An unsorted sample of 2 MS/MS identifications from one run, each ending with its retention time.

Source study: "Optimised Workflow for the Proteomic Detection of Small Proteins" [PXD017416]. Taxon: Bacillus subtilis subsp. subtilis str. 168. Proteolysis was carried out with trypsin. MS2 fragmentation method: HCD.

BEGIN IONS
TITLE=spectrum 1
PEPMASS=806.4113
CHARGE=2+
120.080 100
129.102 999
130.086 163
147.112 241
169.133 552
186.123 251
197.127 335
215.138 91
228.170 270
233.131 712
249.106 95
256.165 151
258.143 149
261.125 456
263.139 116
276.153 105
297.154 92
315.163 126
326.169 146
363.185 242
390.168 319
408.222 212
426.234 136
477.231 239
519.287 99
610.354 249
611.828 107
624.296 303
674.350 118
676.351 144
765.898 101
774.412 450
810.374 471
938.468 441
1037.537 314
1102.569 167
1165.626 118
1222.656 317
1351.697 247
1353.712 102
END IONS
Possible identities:
* M[+15.9949]LEGKVKWFNSEK (confidence 0.99)
Interpreted peaks:
120.08 imm(F)
129.10 y_1-H2O+
130.09 y_1-NH3+
147.11 y_1+
186.12 int(GK)
197.13 b_2-CH4SO+
228.17 int(KV)
233.13 a_2+
258.14 y_2-H2O+
261.13 b_2+
276.15 y_2+
297.15 int(EGK-H2O)
315.16 int(EGK)
326.17 b_3-CH4SO+
363.19 y_3+
390.17 b_3+
477.23 y_4+
610.35 b_6-CH4SO+
611.83 y_10++
624.30 y_5+
674.35 b_6+
676.35 y_11++
774.41 prec-CH4SO++
810.37 y_6+
938.47 y_7+
1037.54 y_8+
1165.63 y_9+
1222.66 y_10+
1351.70 y_11+
Recorded at 56.7 min

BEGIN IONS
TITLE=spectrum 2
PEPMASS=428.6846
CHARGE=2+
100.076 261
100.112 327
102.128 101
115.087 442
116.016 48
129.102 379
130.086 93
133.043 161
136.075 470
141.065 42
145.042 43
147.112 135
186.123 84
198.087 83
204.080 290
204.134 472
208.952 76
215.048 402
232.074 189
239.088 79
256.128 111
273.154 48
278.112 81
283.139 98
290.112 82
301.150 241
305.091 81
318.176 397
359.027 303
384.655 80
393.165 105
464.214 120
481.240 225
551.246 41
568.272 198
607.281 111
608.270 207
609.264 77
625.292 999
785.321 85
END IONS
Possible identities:
* AC[+57.0215]GSYNGK (confidence 0.99)
Interpreted peaks:
129.10 y_1-H2O+
130.09 y_1-NH3+
133.04 imm(C(cam))
136.08 imm(Y)
147.11 y_1+
186.12 y_2-H2O+
204.08 a_2+
204.13 y_2+
232.07 b_2+
278.11 int(YN)
301.15 y_3-NH3+
305.09 int(C[+57.0215]GS)
318.18 y_3+
384.66 y_7-NH3++
393.17 y_7++
464.21 y_4-NH3+
481.24 y_4+
551.25 y_5-NH3+
568.27 y_5+
607.28 y_6-H2O+
608.27 y_6-NH3+
625.29 y_6+
785.32 y_7+
Recorded at 8.7 min